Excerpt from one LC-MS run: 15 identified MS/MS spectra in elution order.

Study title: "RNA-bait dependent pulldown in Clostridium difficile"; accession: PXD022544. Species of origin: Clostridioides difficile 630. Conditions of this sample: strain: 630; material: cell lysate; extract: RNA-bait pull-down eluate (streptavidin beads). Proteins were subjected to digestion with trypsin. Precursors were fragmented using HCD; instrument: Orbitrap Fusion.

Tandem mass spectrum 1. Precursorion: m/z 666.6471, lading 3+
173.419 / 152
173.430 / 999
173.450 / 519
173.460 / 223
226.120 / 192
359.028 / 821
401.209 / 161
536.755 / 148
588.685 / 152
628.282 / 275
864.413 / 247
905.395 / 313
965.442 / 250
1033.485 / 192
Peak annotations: 864.413 = y8; 965.442 = y9; 628.282 = b5; 905.395 = b7; 1033.485 = b8
Proposed peptide: NQRNDYNKTTSVNDSNK 0.90
Molecular formula: C79H128N28O33
Explained intensity: 28%
Neutral mass: 1996.919 Da

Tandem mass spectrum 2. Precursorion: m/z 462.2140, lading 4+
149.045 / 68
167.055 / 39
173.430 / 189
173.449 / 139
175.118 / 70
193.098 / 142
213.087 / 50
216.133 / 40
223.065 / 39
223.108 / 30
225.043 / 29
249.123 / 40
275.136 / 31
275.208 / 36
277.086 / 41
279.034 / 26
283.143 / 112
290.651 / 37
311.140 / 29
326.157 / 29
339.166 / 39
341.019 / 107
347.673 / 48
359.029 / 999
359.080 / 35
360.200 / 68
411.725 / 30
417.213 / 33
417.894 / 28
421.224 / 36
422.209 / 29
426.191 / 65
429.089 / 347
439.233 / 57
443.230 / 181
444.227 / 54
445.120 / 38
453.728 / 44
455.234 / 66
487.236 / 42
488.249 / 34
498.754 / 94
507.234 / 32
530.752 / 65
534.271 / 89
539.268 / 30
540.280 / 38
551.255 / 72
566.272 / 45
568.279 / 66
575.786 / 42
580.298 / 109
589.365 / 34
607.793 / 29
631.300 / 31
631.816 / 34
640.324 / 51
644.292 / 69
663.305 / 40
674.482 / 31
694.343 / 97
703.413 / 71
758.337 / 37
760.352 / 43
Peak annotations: 175.118 = y1; 360.200 = y3; 507.234 = y4; 644.292 = y5; 758.337 = y6; 487.236 = y8++; 530.752 = y9++; 566.272 = y10++; 439.233 = b3; 568.279 = b4; 580.298 = y5-CH4SO; 694.343 = y6-CH4SO; 455.234 = y8-CH4SO++; 498.754 = y9-CH4SO++; 534.271 = y10-CH4SO++; 275.136 = b2-NH3; 421.224 = b3-H2O; 422.209 = b3-NH3; 551.255 = b4-NH3; 540.280 = a4
Proposed peptide: KYFEM[Oxidation]ASSKNHM[Oxidation]NAR 0.90
Molecular formula: C77H120N24O25S2
Explained intensity: 25%
Neutral mass: 1844.827 Da

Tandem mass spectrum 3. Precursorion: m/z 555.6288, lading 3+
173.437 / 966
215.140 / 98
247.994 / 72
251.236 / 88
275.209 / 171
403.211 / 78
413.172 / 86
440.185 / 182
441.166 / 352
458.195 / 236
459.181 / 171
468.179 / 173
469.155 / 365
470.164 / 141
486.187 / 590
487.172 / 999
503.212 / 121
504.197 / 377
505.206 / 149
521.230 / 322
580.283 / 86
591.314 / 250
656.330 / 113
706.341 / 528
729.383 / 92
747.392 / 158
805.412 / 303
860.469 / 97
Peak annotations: 275.209 = y2; 591.314 = y6; 706.341 = y7; 805.412 = y8; 403.211 = y8++; 747.392 = b7; 860.469 = b8; 729.383 = b7-H2O
Proposed peptide: VTKESTTIVDGSGDKK 0.90
Molecular formula: C69H121N19O28
Explained intensity: 23%
Neutral mass: 1663.865 Da

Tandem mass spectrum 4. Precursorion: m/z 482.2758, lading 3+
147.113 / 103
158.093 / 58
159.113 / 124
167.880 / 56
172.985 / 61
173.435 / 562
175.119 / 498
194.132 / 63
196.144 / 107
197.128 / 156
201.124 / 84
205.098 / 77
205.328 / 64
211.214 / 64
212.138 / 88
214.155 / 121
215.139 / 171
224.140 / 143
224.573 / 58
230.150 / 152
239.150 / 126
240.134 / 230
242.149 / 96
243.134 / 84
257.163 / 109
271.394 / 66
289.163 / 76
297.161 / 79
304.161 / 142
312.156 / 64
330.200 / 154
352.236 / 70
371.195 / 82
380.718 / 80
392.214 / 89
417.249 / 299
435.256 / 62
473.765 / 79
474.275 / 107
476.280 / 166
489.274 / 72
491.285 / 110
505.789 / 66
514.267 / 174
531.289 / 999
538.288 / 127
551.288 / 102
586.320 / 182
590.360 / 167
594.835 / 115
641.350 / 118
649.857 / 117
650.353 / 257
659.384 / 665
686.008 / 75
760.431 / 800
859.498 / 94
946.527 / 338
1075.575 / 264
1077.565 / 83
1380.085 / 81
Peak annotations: 175.119 = y1; 304.161 = y2; 417.249 = y3; 531.289 = y4; 659.384 = y5; 330.200 = y5++; 760.431 = y6; 380.718 = y6++; 859.498 = y7; 946.527 = y8; 473.765 = y8++; 1075.575 = y9; 538.288 = y9++; 594.835 = y10++; 257.163 = b2; 586.320 = b5; 158.093 = y1-NH3; 514.267 = y4-NH3; 649.857 = y11-H2O++; 650.353 = y11-NH3++; 239.150 = b2-H2O; 240.134 = b2-NH3; 352.236 = b3-H2O; 505.789 = b9-H2O++; 476.280 = precursor-H2O+++; 201.124 = VT internal; 212.138 = TK-H2O internal; 214.155 = QL-CO internal; 215.139 = LE-CO internal; 230.150 = TK internal; 242.149 = QL internal; 243.134 = LE internal; 371.195 = QLE internal
Proposed peptide: KQLESVTKNIER 0.99
Molecular formula: C61H109N19O21
Explained intensity: 70%
Neutral mass: 1443.806 Da

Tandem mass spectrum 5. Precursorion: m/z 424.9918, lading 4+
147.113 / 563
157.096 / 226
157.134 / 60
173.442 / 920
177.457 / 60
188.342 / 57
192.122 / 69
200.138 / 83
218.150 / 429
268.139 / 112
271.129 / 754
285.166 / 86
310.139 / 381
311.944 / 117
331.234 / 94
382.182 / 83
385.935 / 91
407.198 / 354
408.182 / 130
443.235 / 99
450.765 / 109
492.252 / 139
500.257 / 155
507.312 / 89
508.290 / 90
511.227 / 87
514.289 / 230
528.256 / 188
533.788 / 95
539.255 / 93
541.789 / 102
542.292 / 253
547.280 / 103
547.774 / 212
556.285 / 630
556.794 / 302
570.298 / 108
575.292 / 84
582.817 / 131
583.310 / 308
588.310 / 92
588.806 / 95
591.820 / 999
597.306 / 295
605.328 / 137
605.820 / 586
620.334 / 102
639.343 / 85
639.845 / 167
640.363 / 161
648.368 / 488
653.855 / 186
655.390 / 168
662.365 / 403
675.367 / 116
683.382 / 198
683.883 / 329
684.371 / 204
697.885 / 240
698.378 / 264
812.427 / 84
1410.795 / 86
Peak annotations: 147.113 = y1; 218.150 = y2; 331.234 = y3; 450.765 = y8++; 507.312 = y9++; 514.289 = y13+++; 157.096 = b2; 541.789 = b9++; 570.298 = b10++; 200.138 = y2-H2O; 620.334 = y11-NH3++; 698.378 = y12-NH3++
Proposed peptide: GVQRNEIERGQVLAK 0.99
Molecular formula: C71H125N25O23
Explained intensity: 17%
Neutral mass: 1695.938 Da

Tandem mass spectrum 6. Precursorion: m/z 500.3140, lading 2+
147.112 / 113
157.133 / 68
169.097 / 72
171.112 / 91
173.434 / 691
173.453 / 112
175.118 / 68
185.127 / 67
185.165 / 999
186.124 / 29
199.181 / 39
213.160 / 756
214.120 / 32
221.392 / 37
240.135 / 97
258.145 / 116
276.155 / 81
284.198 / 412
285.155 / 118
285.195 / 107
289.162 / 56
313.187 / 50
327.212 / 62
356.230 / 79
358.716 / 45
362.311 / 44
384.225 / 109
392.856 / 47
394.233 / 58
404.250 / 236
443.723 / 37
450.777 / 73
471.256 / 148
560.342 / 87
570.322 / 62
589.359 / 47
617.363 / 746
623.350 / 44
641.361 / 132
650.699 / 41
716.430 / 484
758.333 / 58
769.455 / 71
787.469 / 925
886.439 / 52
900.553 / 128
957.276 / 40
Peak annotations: 147.112 = y1; 276.155 = y2; 404.250 = y3; 560.342 = y5; 617.363 = y6; 716.430 = y7; 358.716 = y7++; 787.469 = y8; 394.233 = y8++; 900.553 = y9; 450.777 = y9++; 213.160 = b2; 284.198 = b3; 258.145 = y2-H2O; 769.455 = y8-H2O; 185.165 = a2; 157.133 = LA-CO internal; 171.112 = AV internal; 185.127 = LA internal; 214.120 = VGG internal; 285.155 = AVGG internal; 313.187 = VGGV internal
Proposed peptide: VLAVGGVKEK 0.99
Molecular formula: C45H82N12O13
Explained intensity: 71%
Neutral mass: 998.613 Da

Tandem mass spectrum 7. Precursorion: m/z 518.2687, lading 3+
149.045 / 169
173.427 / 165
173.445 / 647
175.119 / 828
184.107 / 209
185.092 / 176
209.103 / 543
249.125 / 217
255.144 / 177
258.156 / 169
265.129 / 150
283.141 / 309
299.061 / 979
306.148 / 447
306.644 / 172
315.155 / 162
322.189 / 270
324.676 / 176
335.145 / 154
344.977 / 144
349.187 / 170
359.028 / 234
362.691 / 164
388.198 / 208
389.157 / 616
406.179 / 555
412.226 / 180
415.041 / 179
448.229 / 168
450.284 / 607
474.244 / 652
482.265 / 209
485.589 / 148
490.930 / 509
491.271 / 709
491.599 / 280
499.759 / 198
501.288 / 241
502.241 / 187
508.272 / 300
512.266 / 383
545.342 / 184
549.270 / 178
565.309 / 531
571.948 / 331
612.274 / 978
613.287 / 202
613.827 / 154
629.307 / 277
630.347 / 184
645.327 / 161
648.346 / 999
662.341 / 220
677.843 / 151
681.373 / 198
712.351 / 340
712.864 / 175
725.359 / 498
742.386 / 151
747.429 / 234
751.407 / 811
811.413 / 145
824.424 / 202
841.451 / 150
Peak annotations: 175.119 = y1; 322.189 = y2; 450.284 = y3; 565.309 = y4; 712.351 = y5; 811.413 = y6; 662.341 = y10++; 712.864 = y11++; 629.307 = b5; 315.155 = b5++; 742.386 = b6; 841.451 = b7; 648.346 = y5-CH4SO; 630.347 = y10-CH4SO++; 249.125 = b4-NH3++; 612.274 = b5-NH3; 306.148 = b5-H2O++; 306.644 = b5-NH3++; 725.359 = b6-NH3; 362.691 = b6-H2O++; 824.424 = b7-NH3; 412.226 = b7-H2O++; 512.266 = precursor-H2O+++
Proposed peptide: QTQRDIVM[Oxidation]DKFR 0.99
Molecular formula: C65H109N21O21S
Explained intensity: 40%
Neutral mass: 1551.784 Da

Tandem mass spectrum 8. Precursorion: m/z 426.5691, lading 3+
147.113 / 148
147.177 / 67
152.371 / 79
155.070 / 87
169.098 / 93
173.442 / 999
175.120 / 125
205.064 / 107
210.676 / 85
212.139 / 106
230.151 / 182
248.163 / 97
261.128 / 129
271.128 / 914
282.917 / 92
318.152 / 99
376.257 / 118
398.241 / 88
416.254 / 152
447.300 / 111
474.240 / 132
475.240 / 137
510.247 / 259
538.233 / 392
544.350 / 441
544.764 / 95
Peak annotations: 147.113 = y1; 376.257 = y3; 447.300 = y4; 544.350 = y5; 261.128 = b2; 318.152 = b3; 538.233 = b5; 474.240 = b5-CH4SO; 398.241 = PATK internal
Proposed peptide: IM[Oxidation]GYGPVPATKK 0.99
Molecular formula: C58H96N14O16S
Explained intensity: 31%
Neutral mass: 1276.685 Da

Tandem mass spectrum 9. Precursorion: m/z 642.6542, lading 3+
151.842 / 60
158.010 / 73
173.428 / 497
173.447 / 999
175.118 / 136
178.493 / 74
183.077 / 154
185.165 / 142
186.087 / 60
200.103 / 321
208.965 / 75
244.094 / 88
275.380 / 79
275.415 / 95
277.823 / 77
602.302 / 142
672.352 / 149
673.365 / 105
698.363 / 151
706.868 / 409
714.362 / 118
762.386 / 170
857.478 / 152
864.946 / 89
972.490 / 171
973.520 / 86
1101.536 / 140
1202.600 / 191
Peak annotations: 175.118 = y1; 672.352 = y5; 857.478 = y7; 972.490 = y8; 1101.536 = y9; 1202.600 = y10; 706.868 = y12++; 200.103 = b2; 698.363 = y12-NH3++; 762.386 = y13-H2O++; 183.077 = b2-NH3; 186.087 = AN internal; 244.094 = NE internal
Proposed peptide: AQANEPLTEDGKFVNHR 0.99
Molecular formula: C82H128N26O28
Explained intensity: 46%
Neutral mass: 1924.941 Da

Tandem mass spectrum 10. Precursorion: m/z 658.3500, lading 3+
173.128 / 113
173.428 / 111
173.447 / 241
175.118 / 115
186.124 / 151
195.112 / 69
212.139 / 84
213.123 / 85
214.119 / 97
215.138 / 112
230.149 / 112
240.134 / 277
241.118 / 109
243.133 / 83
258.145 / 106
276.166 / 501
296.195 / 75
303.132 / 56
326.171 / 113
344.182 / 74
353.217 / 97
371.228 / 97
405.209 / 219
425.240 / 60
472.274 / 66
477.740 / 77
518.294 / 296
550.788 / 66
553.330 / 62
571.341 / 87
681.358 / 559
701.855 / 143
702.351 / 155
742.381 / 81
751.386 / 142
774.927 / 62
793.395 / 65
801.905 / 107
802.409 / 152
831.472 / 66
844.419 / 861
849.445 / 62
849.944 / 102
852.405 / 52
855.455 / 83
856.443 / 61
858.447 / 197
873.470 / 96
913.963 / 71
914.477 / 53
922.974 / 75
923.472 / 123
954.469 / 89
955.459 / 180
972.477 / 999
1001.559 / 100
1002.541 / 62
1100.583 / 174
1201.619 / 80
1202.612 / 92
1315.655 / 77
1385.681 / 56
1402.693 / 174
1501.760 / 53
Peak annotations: 175.118 = y1; 276.166 = y2; 405.209 = y3; 518.294 = y4; 681.358 = y5; 844.419 = y6; 972.477 = y7; 1100.583 = y8; 550.788 = y8++; 1201.619 = y9; 1315.655 = y10; 1402.693 = y11; 701.855 = y11++; 1501.760 = y12; 751.386 = y12++; 801.905 = y13++; 858.447 = y14++; 922.974 = y15++; 258.145 = b2; 371.228 = b3; 472.274 = b4; 571.341 = b5; 873.470 = b8; 1001.559 = b9; 849.445 = b14++; 954.469 = y7-H2O; 955.459 = y7-NH3; 477.740 = y7-H2O++; 1385.681 = y11-NH3; 742.381 = y12-H2O++; 793.395 = y13-NH3++; 849.944 = y14-NH3++; 913.963 = y15-H2O++; 240.134 = b2-H2O; 241.118 = b2-NH3; 353.217 = b3-H2O; 553.330 = b5-H2O; 855.455 = b8-H2O; 856.443 = b8-NH3; 230.149 = a2; 215.138 = LT internal; 243.133 = EL internal; 303.132 = SNT internal; 326.171 = ELT-H2O internal; 344.182 = ELT internal; 702.351 = y11++ 13C; 802.409 = y13++ 13C; 923.472 = y15++ 13C; 1202.612 = y9 13C
Proposed peptide: KELTVSNTKQYYIETR 0.99
Molecular formula: C87H141N23O29
Explained intensity: 85%
Neutral mass: 1972.028 Da

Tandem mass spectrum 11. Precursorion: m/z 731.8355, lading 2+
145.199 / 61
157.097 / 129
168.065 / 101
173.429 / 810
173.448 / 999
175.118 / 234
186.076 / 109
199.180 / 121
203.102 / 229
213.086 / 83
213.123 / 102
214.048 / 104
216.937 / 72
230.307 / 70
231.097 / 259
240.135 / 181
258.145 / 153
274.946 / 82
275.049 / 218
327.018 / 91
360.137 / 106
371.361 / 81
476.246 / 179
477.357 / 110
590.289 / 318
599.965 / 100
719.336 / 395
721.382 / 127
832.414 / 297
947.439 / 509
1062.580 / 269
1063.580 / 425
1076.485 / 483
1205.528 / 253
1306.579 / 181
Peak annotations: 175.118 = y1; 476.246 = y4; 590.289 = y5; 719.336 = y6; 832.414 = y7; 947.439 = y8; 1076.485 = y9; 1205.528 = y10; 1306.579 = y11; 157.097 = b2; 258.145 = b3; 240.135 = b3-H2O; 203.102 = TE-CO internal; 213.086 = TE-H2O internal; 231.097 = TE internal; 360.137 = TEE internal
Proposed peptide: GVTEEDLENATER 0.99
Molecular formula: C58H95N17O27
Explained intensity: 50%
Neutral mass: 1461.656 Da

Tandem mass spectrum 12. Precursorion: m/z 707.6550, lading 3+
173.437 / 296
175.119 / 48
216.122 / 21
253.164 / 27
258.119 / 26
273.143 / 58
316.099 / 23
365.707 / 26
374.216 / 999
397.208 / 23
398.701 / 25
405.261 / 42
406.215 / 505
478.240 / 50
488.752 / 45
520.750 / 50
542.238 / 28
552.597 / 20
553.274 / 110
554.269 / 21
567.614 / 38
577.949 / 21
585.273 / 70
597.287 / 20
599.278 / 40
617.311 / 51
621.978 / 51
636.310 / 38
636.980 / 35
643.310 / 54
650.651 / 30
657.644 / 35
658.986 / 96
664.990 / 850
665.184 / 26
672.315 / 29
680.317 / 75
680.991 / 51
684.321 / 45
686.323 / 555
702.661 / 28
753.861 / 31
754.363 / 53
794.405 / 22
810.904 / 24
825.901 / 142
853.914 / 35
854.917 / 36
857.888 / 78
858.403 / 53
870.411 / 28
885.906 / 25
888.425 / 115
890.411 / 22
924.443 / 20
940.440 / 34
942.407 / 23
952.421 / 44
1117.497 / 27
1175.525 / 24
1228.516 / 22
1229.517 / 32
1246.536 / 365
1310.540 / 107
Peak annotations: 175.119 = y1; 542.238 = y4; 406.215 = y6++; 520.750 = y8++; 585.273 = y9++; 952.421 = b8; 1310.540 = b11; 478.240 = y4-CH4SO; 794.405 = y6-NH3; 374.216 = y6-CH4SO++; 488.752 = y8-CH4SO++; 553.274 = y9-CH4SO++; 885.906 = y14-NH3++; 316.099 = b3-H2O; 672.315 = b6-H2O; 888.425 = b8-CH4SO; 1246.536 = b11-CH4SO; 686.323 = precursor-CH4SO+++
Proposed peptide: EGM[Oxidation]SIRFDENDIRYM[Oxidation]GR 0.90
Molecular formula: C87H137N27O31S2
Explained intensity: 53%
Neutral mass: 2119.943 Da

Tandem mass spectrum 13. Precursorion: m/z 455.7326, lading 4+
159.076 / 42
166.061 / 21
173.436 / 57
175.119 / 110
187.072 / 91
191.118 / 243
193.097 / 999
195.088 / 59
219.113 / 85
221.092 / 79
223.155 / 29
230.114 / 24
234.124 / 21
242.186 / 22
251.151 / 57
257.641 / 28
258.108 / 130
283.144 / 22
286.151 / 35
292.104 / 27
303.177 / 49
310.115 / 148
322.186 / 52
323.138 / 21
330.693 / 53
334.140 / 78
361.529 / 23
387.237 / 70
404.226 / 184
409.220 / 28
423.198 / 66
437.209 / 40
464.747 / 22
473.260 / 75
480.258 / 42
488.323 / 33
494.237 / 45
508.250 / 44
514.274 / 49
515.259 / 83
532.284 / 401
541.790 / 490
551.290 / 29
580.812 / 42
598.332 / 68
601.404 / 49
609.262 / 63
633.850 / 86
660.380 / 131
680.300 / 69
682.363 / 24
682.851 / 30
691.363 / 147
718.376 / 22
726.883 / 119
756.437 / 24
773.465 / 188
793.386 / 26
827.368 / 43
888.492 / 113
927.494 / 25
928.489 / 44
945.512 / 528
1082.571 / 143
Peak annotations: 175.119 = y1; 303.177 = y2; 404.226 = y3; 532.284 = y4; 660.380 = y5; 330.693 = y5++; 773.465 = y6; 387.237 = y6++; 888.492 = y7; 945.512 = y8; 473.260 = y8++; 1082.571 = y9; 541.790 = y9++; 361.529 = y9+++; 598.332 = y10++; 633.850 = y11++; 691.363 = y12++; 726.883 = y13++; 221.092 = b2; 286.151 = y2-NH3; 514.274 = y4-H2O; 515.259 = y4-NH3; 257.641 = y4-H2O++; 756.437 = y6-NH3; 927.494 = y8-H2O; 928.489 = y8-NH3; 464.747 = y8-NH3++; 682.363 = y12-H2O++; 682.851 = y12-NH3++; 718.376 = y13-NH3++; 193.097 = a2; 159.076 = AD-CO internal; 187.072 = AD internal; 191.118 = FA-CO internal; 195.088 = HG internal; 219.113 = FA internal; 223.155 = LH-CO internal; 230.114 = QT internal; 242.186 = LK internal; 251.151 = LH internal; 258.108 = ADA internal; 310.115 = HGD internal; 322.186 = ALH internal; 334.140 = FAD internal; 423.198 = LHGD internal
Proposed peptide: GYFADALHGDLKQTQR 0.99
Molecular formula: C80H122N24O25
Explained intensity: 88%
Neutral mass: 1818.901 Da

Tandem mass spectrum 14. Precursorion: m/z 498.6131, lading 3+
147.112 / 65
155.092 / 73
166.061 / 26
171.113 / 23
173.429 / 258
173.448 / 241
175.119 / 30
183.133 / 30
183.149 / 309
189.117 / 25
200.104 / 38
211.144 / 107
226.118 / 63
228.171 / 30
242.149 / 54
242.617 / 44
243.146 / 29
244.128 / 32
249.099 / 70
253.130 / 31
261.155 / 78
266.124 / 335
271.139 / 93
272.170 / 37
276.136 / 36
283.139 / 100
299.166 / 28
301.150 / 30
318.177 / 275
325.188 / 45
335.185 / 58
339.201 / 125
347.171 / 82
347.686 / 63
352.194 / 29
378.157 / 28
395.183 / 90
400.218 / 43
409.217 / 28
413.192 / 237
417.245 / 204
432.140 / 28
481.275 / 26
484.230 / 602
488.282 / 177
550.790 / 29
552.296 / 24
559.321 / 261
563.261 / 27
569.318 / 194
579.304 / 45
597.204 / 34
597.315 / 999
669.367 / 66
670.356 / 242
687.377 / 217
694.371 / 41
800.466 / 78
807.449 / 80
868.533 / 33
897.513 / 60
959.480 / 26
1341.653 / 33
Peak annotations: 147.112 = y1; 261.155 = y2; 318.177 = y3; 417.245 = y4; 488.282 = y5; 559.321 = y6; 687.377 = y7; 800.466 = y8; 897.513 = y9; 266.124 = b2; 413.192 = b3; 484.230 = b4; 242.617 = b4++; 597.315 = b5; 694.371 = b6; 347.686 = b6++; 807.449 = b7; 243.146 = y2-H2O; 244.128 = y2-NH3; 301.150 = y3-NH3; 400.218 = y4-NH3; 670.356 = y7-NH3; 249.099 = b2-NH3; 395.183 = b3-H2O; 579.304 = b5-H2O; 569.318 = a5; 171.113 = AV internal; 183.149 = IP-CO internal; 200.104 = QA internal; 211.144 = IP internal; 242.149 = IQ internal; 271.139 = QAA internal; 276.136 = QF internal; 339.201 = PIQ internal; 347.171 = QFA internal; 481.275 = PIQAA internal
Proposed peptide: HQFAIPIQAAVGNK 0.99
Molecular formula: C68H108N20O18
Explained intensity: 79%
Neutral mass: 1492.817 Da

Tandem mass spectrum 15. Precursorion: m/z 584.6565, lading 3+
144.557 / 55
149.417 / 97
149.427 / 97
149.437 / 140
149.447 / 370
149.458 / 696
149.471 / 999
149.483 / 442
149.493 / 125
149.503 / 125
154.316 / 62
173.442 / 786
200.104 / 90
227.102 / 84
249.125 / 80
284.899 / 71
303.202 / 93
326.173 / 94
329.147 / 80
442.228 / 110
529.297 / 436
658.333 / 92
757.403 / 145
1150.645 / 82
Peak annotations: 303.202 = y3; 529.297 = y5; 658.333 = y6; 757.403 = y7; 200.104 = b2; 329.147 = b3; 442.228 = b4
Proposed peptide: AQELINNIVVEPEVGK 0.90
Molecular formula: C77H130N20O26
Explained intensity: 19%
Neutral mass: 1750.948 Da